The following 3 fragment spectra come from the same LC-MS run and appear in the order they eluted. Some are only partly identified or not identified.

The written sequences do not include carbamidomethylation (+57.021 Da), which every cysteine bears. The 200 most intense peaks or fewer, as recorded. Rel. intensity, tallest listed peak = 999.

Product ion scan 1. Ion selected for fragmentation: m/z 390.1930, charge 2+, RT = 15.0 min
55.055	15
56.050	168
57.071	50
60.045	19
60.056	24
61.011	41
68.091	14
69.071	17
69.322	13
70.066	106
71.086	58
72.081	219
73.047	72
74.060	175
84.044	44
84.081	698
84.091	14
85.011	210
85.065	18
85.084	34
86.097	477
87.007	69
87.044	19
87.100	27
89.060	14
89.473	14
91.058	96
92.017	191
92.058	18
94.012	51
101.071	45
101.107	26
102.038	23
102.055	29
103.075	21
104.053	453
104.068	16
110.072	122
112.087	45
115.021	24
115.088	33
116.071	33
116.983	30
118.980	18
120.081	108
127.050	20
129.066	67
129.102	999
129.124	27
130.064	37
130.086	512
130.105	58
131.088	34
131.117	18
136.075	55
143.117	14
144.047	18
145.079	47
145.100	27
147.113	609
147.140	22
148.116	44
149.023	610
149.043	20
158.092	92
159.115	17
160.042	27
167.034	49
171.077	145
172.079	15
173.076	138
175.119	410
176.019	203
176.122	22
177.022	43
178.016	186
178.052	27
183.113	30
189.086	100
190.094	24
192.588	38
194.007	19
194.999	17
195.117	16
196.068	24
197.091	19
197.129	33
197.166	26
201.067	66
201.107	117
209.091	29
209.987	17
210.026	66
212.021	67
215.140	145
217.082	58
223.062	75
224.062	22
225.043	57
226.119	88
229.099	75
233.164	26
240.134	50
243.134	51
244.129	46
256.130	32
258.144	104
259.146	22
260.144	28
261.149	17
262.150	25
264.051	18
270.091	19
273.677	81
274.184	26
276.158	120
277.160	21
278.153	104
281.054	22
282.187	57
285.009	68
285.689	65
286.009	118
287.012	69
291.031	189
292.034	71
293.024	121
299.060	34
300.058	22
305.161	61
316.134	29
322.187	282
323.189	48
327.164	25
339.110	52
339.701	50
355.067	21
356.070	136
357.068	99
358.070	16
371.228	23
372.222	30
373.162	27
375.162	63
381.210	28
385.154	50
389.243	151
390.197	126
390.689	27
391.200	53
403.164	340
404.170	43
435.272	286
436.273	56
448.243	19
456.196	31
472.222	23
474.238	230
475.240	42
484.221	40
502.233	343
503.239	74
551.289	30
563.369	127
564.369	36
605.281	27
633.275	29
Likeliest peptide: M(+15.99)VSS(-18.01)VMK [40%]; or M(+15.99)VS(-18.01)SVMK [30%]
Localization is not certain.
Precursor neutral mass: 778.371 Da
Annotated peaks, taking the likeliest candidate: 60.045 -> immonium S | 72.081 -> immonium V | 84.081 -> immonium K-NH3 | 101.107 -> immonium K | 104.053 -> immonium M | 129.102 -> y1-H2O | 130.086 -> y1-NH3 | 131.088 -> y1-NH3 M+1 | 147.113 -> y1 | 148.116 -> y1 M+1 | 183.113 -> b2-CH4SO | 229.099 -> b2-H2O | 256.130 -> internal VSS(-18.01) | 260.144 -> y2-H2O | 278.153 -> y2 | 316.134 -> b3-H2O | 385.154 -> b4-H2O | 403.164 -> b4 | 404.170 -> b4 M+1 | 474.238 -> a5 | 475.240 -> a5 M+1 | 484.221 -> b5-H2O | 502.233 -> b5 | 503.239 -> b5 M+1 | 605.281 -> a6 | 633.275 -> b6

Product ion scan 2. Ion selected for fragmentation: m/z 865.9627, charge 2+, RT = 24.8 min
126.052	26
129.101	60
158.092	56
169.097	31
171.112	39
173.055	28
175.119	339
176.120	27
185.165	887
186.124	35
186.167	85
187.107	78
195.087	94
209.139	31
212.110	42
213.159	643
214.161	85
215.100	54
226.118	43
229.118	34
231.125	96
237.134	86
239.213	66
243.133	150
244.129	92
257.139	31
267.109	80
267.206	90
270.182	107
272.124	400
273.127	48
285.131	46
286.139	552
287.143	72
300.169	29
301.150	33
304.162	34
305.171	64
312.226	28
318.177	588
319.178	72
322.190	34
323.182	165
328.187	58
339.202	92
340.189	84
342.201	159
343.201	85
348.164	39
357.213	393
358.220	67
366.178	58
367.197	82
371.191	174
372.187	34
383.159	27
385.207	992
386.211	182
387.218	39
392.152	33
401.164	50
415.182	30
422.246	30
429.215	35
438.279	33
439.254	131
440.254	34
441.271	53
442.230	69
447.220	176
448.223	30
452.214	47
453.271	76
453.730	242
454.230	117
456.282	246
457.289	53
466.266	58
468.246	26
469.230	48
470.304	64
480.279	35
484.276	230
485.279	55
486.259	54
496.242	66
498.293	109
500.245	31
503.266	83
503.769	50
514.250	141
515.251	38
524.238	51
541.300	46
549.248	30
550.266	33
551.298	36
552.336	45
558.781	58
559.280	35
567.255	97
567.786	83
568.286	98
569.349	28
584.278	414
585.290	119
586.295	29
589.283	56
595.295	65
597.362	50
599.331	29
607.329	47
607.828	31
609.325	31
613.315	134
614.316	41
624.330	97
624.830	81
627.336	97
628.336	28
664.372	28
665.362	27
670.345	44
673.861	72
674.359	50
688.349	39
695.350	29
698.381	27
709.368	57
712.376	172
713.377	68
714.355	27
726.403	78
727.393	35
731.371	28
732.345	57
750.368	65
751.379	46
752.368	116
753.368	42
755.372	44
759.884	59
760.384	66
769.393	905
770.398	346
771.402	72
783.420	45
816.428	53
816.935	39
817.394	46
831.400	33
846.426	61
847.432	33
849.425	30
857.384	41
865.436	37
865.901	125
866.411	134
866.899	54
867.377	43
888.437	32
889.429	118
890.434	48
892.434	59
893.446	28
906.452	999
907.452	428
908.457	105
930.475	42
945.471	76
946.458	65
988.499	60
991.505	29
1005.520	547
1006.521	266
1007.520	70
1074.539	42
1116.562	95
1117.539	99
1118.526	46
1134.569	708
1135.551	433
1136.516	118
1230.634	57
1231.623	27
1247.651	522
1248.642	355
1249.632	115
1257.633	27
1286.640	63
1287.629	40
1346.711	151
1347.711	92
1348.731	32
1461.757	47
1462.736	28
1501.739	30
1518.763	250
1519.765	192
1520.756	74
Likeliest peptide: VLGDVIEVHGKHEE(+14.02)R [85%]
Mass error: -0.2 ppm | Intensity explained: 72% | Cleavages seen: 14 of 14 | Precursor neutral mass: 1729.911 Da | Residues the ladder does not order: none
Annotated peaks: 158.092 -> y1-NH3 | 171.112 -> internal LG | 173.055 -> internal GD | 175.119 -> y1 | 176.120 -> y1 M+1 | 185.165 -> a2 | 186.124 -> internal GK | 186.167 -> a2 M+1 | 195.087 -> internal HG | 209.139 -> internal VH-CO | 213.159 -> b2 | 214.161 -> b2 M+1 | 229.118 -> internal EV | 237.134 -> internal VH | 243.133 -> internal IE | 267.109 -> internal HE | 270.182 -> b3 | 272.124 -> internal GDV | 273.127 -> internal GDV M+1 | 286.139 -> internal LGD | 287.143 -> internal LGD M+1 | 300.169 -> y2-H2O | 301.150 -> y2-NH3 | 318.177 -> y2 | 319.178 -> y2 M+1 | 323.182 -> internal HGK | 328.187 -> internal DVI | 342.201 -> internal VIE | 348.164 -> internal EVH-H2O | 357.213 -> a4 | 358.220 -> a4 M+1 | 366.178 -> internal EVH | 367.197 -> b4-H2O | 385.207 -> b4 | 386.211 -> b4 M+1 | 387.218 -> b4 M+2 | 441.271 -> internal VIEV | 447.220 -> y3 | 448.223 -> y3 M+1 | 453.730 -> y7++ | 454.230 -> y7++ M+1 | 456.282 -> a5 | 457.289 -> a5 M+1 | 466.266 -> b5-H2O | 484.276 -> b5 | 485.279 -> b5 M+1 | 503.266 -> y8++ | 503.769 -> y8++ M+1 | 558.781 -> y9-H2O++ | 559.280 -> y9-H2O++ M+1 | 567.255 -> y4-NH3 | 567.786 -> y9++ | 568.286 -> y9++ M+1 | 584.278 -> y4 | 597.362 -> b6 | 624.330 -> y10++ | 624.830 -> y10++ M+1 | 673.861 -> y11++ | 674.359 -> y11++ M+1 | 695.350 -> y5-NH3 | 712.376 -> y5 | 713.377 -> y5 M+1 | 726.403 -> b7 | 731.371 -> y12++ | 752.368 -> y6-NH3 | 753.368 -> y6-NH3 M+1 | 759.884 -> y13++ | 760.384 -> y13++ M+1 | 769.393 -> y6 | 770.398 -> y6 M+1 | 771.402 -> y6 M+2 | 816.428 -> y14++ | 816.935 -> y14++ M+1 | 888.437 -> y7-H2O | 889.429 -> y7-NH3 | 890.434 -> y7-NH3 M+1 | 906.452 -> y7 | 907.452 -> y7 M+1 | 908.457 -> y7 M+2 | 988.499 -> y8-NH3 | 1005.520 -> y8 | 1006.521 -> y8 M+1 | 1007.520 -> y8 M+2 | 1116.562 -> y9-H2O | 1117.539 -> y9-NH3 | 1134.569 -> y9 | 1247.651 -> y10 | 1346.711 -> y11 | 1347.711 -> y11 M+1 | 1501.739 -> y13-NH3 | 1518.763 -> y13 | 1519.765 -> y13 M+1 | 1520.756 -> y13 M+2

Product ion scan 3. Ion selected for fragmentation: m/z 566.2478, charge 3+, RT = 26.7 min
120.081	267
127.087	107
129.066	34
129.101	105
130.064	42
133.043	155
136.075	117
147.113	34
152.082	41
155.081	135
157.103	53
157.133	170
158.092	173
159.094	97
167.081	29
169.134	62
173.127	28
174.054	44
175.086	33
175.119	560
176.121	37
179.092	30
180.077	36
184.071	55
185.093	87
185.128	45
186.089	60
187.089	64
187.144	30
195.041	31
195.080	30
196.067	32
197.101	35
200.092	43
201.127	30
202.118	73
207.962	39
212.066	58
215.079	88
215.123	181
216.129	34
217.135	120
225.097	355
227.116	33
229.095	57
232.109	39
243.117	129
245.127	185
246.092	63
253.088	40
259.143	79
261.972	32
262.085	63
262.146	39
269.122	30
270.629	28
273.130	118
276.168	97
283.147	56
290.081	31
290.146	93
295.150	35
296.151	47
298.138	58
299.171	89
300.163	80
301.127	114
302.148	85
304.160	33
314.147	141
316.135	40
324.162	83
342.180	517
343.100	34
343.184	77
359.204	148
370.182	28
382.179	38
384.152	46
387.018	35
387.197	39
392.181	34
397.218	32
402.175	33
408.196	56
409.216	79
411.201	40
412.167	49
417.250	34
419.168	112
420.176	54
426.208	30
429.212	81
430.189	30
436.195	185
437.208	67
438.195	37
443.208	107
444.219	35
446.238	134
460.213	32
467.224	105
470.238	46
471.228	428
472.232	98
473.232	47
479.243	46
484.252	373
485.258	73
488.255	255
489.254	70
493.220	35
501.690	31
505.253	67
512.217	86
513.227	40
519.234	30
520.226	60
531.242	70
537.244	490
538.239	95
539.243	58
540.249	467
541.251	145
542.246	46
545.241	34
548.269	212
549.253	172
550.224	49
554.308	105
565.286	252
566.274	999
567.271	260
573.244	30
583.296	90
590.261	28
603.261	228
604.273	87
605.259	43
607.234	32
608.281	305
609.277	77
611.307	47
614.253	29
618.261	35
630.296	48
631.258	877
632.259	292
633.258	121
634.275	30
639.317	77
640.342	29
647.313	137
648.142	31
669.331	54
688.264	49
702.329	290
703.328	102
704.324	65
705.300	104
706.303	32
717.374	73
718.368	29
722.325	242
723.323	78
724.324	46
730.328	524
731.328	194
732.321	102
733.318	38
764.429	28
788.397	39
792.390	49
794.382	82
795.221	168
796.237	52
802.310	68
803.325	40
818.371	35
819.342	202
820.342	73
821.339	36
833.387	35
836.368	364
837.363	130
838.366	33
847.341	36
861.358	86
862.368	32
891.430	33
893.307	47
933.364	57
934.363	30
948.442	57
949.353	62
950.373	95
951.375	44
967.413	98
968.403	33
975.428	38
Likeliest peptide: M(+15.99)IVE(-18.01)CVMNNATCTR [35%]
Precursor neutral mass: 1695.722 Da
Annotated peaks: 133.043 -> immonium C(cam) | 158.092 -> y1-NH3 | 175.119 -> y1 | 176.121 -> y1 M+1 | 186.089 -> internal NA | 229.095 -> internal NN | 243.117 -> b2-H2O | 246.092 -> internal MN | 259.143 -> y2-NH3 | 262.085 -> internal TC | 276.168 -> y2 | 419.168 -> y3-NH3 | 436.195 -> y3 | 471.228 -> b4 | 472.232 -> b4 M+1 | 473.232 -> b4 M+2 | 519.234 -> y4-H2O | 537.244 -> y4 | 603.261 -> a5 | 608.281 -> y5 | 631.258 -> b5 | 632.259 -> b5 M+1 | 633.258 -> b5 M+2 | 702.329 -> a6 | 703.328 -> a6 M+1 | 705.300 -> y6-NH3 | 706.303 -> y6-NH3 M+1 | 722.325 -> y6 | 723.323 -> y6 M+1 | 724.324 -> y6 M+2 | 730.328 -> b6 | 731.328 -> b6 M+1 | 819.342 -> y7-NH3 | 820.342 -> y7-NH3 M+1 | 821.339 -> y7-NH3 M+2 | 836.368 -> y7 | 837.363 -> y7 M+1 | 838.366 -> y7 M+2 | 861.358 -> b7 | 862.368 -> b7 M+1 | 950.373 -> y8-NH3 | 951.375 -> y8-NH3 M+1 | 967.413 -> y8

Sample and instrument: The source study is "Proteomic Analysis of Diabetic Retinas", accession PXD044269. Sample source (organism): Mus musculus. Sample details: strain: C57BL/6J; material: retina; extract: global proteome (no glycan enrichment). Enzyme: trypsin. Fragment spectra were generated by HCD and measured on LTQ Orbitrap Velos.